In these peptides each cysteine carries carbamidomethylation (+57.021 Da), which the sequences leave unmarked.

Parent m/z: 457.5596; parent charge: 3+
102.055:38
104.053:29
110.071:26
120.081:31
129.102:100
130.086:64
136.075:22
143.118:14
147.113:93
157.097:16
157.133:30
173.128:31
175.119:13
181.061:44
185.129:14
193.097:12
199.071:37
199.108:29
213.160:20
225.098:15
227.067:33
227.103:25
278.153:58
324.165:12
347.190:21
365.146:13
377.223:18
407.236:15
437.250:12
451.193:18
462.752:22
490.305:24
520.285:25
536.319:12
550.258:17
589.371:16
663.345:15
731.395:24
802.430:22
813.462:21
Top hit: EDSPQ[Deamidated]SHVLVMK
Conf.: 0.99
Close rivals: none
Molecular formula: C58H95N15O21S
Share of listed intensity explained: 70%
Organism: Homo sapiens
Stretches of unproven order: E1-S3, P4-Q5, S6-H7
Annotated peaks: 129.102 = y1-H2O | 147.113 = y1 | 130.086 = y1-NH3 | 278.153 = y2 | 102.055 = a1 | 227.067 = b2-H2O | 199.108 = PQ[Deamidated]-CO internal | 104.053 = imm M | 110.071 = imm H | 520.285 = y9^2 | 227.103 = PQ[Deamidated] internal | 490.305 = y4 | 462.752 = y8-H2O^2 | 347.190 = y9^3 | 813.462 = y7 | 213.160 = VL internal | 451.193 = PQ[Deamidated]SH internal | 377.223 = y3 | 550.258 = PQ[Deamidated]SHV internal | 589.371 = y5 | 663.345 = PQ[Deamidated]SHVL internal | 225.098 = SH internal | 407.236 = y7^2 | 437.250 = SHVL internal | 324.165 = SHV internal

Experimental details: Origin (species): Homo sapiens. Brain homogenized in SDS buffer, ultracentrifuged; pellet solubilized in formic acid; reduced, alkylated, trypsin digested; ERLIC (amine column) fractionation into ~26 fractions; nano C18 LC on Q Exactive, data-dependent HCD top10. Recorded for this sample: run type: fraction series; material: post-mortem brain tissue; clinical group: dementia; fraction: ERLIC fraction 06. For digestion, trypsin was used. The data were collected using HCD fragmentation.